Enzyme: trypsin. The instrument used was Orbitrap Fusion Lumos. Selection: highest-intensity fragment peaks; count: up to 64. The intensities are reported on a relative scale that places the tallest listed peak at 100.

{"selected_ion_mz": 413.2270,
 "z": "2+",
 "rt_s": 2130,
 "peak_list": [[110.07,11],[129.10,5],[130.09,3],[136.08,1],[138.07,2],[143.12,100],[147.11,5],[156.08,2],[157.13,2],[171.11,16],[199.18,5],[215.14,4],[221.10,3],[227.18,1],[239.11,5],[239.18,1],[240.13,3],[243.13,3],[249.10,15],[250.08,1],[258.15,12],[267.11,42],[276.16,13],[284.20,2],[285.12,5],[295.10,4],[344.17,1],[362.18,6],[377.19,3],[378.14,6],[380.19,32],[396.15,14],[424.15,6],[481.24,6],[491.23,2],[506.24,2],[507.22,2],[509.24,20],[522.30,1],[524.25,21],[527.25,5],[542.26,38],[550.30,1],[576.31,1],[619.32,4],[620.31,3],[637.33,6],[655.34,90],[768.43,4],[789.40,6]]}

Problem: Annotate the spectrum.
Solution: 110.07 -> imm. H, 129.10 -> y1-H2O+, 130.09 -> y1-NH3+, 143.12 -> a2+, 147.11 -> y1+, 171.11 -> b2+, 199.18 -> internal-LL-CO, 215.14 -> internal-LE-CO, 227.18 -> internal-LL, 239.11 -> internal-EH-CO, 243.13 -> internal-LE, 249.10 -> internal-EH-H2O, 258.15 -> y2-H2O+, 267.11 -> internal-EH, 276.16 -> y2+, 284.20 -> b3+, 362.18 -> internal-LEH-H2O, 378.14 -> internal-EHE-H2O, 380.19 -> internal-LEH, 396.15 -> internal-EHE, 509.24 -> internal-LEHE, 522.30 -> a5+, 524.25 -> y4-H2O+, 542.26 -> y4+, 550.30 -> b5+, 637.33 -> y5-H2O+, 655.34 -> y5+, 768.43 -> y6+

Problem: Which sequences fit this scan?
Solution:
  GLLEHEK 99%

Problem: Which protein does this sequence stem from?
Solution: Uncharacterized protein (g.21578, A0A1B6FDN6, Cuerna arida), residues 109 to 115; it is shared, with other genes numbering 4.

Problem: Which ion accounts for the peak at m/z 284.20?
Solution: The ion b3+ gives the peak at m/z 284.20; it corresponds to the first 3 residues (GLL), charge 1+.

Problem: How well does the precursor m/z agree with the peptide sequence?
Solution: Referenced to the computed m/z of 413.2269, the error is +0.3 ppm.